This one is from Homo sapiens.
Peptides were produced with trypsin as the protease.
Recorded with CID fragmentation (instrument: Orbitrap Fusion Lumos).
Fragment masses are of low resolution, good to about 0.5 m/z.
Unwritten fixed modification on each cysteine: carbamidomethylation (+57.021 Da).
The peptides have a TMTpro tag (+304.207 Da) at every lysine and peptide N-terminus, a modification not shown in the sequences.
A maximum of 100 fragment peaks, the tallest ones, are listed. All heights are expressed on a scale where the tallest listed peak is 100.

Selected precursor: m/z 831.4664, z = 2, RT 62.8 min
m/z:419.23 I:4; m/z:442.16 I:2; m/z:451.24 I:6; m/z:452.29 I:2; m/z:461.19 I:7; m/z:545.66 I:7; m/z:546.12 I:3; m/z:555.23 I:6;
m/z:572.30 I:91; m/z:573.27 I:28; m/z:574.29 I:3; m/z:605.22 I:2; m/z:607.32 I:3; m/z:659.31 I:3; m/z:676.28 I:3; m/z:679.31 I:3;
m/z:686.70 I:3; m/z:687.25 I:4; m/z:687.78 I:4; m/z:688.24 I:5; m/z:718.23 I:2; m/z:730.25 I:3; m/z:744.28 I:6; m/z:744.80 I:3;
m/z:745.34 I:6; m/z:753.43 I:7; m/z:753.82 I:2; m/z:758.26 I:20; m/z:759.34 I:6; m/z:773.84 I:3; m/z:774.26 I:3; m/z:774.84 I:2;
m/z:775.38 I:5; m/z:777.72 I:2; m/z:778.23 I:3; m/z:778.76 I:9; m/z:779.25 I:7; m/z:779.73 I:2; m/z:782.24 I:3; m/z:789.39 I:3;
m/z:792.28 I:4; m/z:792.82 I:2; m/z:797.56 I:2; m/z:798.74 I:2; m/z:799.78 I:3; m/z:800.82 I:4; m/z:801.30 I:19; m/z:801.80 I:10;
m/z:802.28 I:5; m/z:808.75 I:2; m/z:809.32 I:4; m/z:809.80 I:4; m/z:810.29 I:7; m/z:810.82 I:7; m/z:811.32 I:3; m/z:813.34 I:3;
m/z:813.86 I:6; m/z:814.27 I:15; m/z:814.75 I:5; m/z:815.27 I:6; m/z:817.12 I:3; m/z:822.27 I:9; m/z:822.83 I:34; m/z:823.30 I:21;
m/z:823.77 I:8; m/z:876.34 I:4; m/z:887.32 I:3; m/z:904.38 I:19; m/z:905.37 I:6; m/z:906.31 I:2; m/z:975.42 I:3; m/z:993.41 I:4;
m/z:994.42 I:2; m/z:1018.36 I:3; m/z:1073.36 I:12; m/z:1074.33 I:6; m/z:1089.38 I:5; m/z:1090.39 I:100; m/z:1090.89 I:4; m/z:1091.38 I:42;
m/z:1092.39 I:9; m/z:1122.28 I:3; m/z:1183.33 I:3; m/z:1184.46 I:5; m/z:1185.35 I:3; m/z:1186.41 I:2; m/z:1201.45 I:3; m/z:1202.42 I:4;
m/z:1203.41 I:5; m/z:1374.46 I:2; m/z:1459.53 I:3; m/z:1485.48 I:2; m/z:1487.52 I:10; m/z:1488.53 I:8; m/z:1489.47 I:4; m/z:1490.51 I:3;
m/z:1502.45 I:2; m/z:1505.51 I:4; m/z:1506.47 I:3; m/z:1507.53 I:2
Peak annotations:
572.30 → y(5)
687.25 → y(6) +D
758.26 → y(7) +A
1073.36 → y(10) +SVE
1201.45 → y(11) +Q
461.19 → b(1) +R
676.28 → b(3) +QS
775.38 → b(4) +V
904.38 → b(5) +E
975.42 → b(6) +A
1090.39 → b(7) +D
1487.52 → b(11)
555.23 → y(5)-NH3
1184.46 → y(11)-NH3
876.34 → a(5)
822.27 → p-H2O^2
823.30 → p-NH3^2
573.27 → y(5) isotope
759.34 → y(7) isotope
905.37 → b(5) isotope
1074.33 → y(10) isotope
1185.35 → y(11)-NH3 isotope
1488.53 → b(11) isotope
First choice: RQSVEADINGLR, firm
Modified residues: only the fixed ones | Matched intensity: 49%